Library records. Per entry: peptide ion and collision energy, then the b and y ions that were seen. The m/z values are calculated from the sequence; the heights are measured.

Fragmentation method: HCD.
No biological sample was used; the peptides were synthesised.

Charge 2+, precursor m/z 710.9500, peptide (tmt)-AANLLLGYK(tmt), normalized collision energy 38
301.207 57 <b1+>
372.244 41 <b2+>
376.276 73 <y1+>
486.287 84 <b3+>
539.339 23 <y2+>
596.361 100 <y3+>
599.371 77 <b4+>
709.445 78 <y4+>
712.456 84 <b5+>
822.529 44 <y5+>
825.540 56 <b6+>
882.561 28 <b7+>
935.613 15 <y6+>
1045.624 15 <b8+>
1049.656 9 <y7+>
1120.693 14 <y8+>

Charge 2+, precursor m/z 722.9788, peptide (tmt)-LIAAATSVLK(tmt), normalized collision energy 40
343.254 100 <b1+>
376.276 57 <y1+>
456.338 65 <b2+>
489.360 42 <y2+>
527.375 54 <b3+>
588.428 16 <y3+>
598.413 45 <b4+>
669.450 32 <b5+>
675.460 24 <y4+>
770.497 19 <b6+>
776.508 28 <y5+>
847.545 28 <y6+>
857.529 17 <b7+>
918.582 26 <y7+>
956.598 9 <b8+>
989.619 40 <y8+>
1069.682 9 <b9+>
1102.703 26 <y9+>

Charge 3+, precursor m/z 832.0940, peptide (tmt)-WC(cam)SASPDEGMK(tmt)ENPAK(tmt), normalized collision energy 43
376.276 94 <y1+>
416.250 67 <b1+>
447.313 19 <y2+>
544.366 100 <y3+>
572.858 4 <y6++>
576.280 38 <b2+>
638.378 3 <y7++>
658.409 28 <y4+>
663.312 45 <b3+>
666.889 10 <y8++>
731.410 9 <y9++>
734.349 35 <b4+>
787.451 12 <y5+>
788.924 2 <y10++>
821.381 35 <b5+>
837.450 6 <y11++>
854.415 4 <b11++>
975.958 4 <b13++>
1033.461 20 <b7+>
1144.709 2 <y6+>
1162.504 4 <b8+>
1219.525 6 <b9+>
1350.566 2 <b10+>

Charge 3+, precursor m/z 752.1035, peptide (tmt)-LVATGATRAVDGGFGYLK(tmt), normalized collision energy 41
343.254 100 <b1+>
376.276 98 <y1+>
442.323 55 <b2+>
489.360 42 <y2+>
500.311 14 <b8++>
513.360 26 <b3+>
535.830 5 <b9++>
585.364 6 <b10++>
614.407 20 <b4+>
642.877 63 <b11++>
652.423 13 <y3+>
671.429 25 <b5+>
699.899 3 <b13++>
709.445 25 <y4+>
742.466 26 <b6+>
773.433 3 <b14++>
792.441 2 <y13++>
801.944 13 <b15++>
820.952 4 <y14++>
856.513 6 <y5+>
871.475 6 <y15++>
883.475 7 <b16++>
906.994 9 <y16++>
913.534 6 <y6+>
940.017 3 <b17++>
956.528 12 <y17++>
970.556 44 <y7+>
1085.583 13 <y8+>
1184.651 3 <y9+>
1255.688 6 <y10+>
1284.747 5 <b11+>

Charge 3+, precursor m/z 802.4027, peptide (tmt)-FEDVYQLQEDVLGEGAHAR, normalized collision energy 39
175.119 12 <y1+>
246.156 5 <y2+>
349.172 3 <y7++>
377.239 4 <b1+>
383.215 4 <y3+>
454.252 4 <y4+>
506.281 7 <b2+>
511.274 24 <y5+>
621.308 73 <b3+>
640.316 8 <y6+>
697.338 52 <y7+>
720.377 100 <b4+>
810.422 42 <y8+>
883.440 47 <b5+>
909.490 21 <y9+>
1011.498 55 <b6+>
1024.517 21 <y10+>
1124.583 11 <b7+>
1153.560 18 <y11+>
1252.641 3 <b8+>
1281.618 11 <y12+>
1394.702 5 <y13+>
1496.711 3 <b10+>

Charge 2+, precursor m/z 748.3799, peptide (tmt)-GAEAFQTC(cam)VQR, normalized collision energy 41
175.119 58 <y1+>
287.192 26 <b1+>
303.178 9 <y2+>
358.229 21 <b2+>
402.246 9 <y3+>
487.271 56 <b3+>
558.308 100 <b4+>
562.277 10 <y4+>
663.324 10 <y5+>
705.377 60 <b5+>
791.383 7 <y6+>
833.435 33 <b6+>
934.483 13 <b7+>
938.451 11 <y7+>
1009.488 24 <y8+>
1094.514 9 <b8+>
1138.531 7 <y9+>
1193.582 2 <b9+>
1209.568 6 <y10+>

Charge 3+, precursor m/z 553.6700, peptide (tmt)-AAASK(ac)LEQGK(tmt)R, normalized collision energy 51
175.119 100 <y1+>
301.207 86 <b1+>
359.232 11 <y4++>
372.244 89 <b2+>
443.282 71 <b3+>
530.314 49 <b4+>
589.398 4 <y3+>
700.419 38 <b5+>
717.457 5 <y4+>
813.503 6 <b6+>
846.500 7 <y5+>
942.546 8 <b7+>
959.584 6 <y6+>

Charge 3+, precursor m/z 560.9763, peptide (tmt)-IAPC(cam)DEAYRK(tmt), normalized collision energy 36
266.692 4 <y2++>
343.254 29 <b1+>
348.224 2 <y3++>
376.276 24 <y1+>
383.742 33 <y4++>
414.291 48 <b2+>
448.264 100 <y5++>
505.777 4 <y6++>
585.792 2 <y7++>
634.319 46 <y8++>
653.327 6 <b9++>
669.837 55 <y9++>
671.375 8 <b4+>
786.402 49 <b5+>
895.520 3 <y5+>
915.444 14 <b6+>
986.481 7 <b7+>
1010.547 2 <y6+>
1149.545 2 <b8+>
1170.578 2 <y7+>
1267.630 9 <y8+>
1338.667 2 <y9+>

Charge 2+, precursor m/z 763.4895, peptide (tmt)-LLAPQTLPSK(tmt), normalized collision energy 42
343.254 100 <b1+>
376.276 24 <y1+>
456.338 84 <b2+>
463.308 9 <y2+>
527.375 55 <b3+>
560.361 98 <y3+>
673.445 13 <y4+>
752.487 7 <b5+>
774.492 7 <y5+>
853.534 7 <b6+>
902.551 2 <y6+>
966.619 2 <b7+>
999.604 11 <y7+>
1070.641 2 <y8+>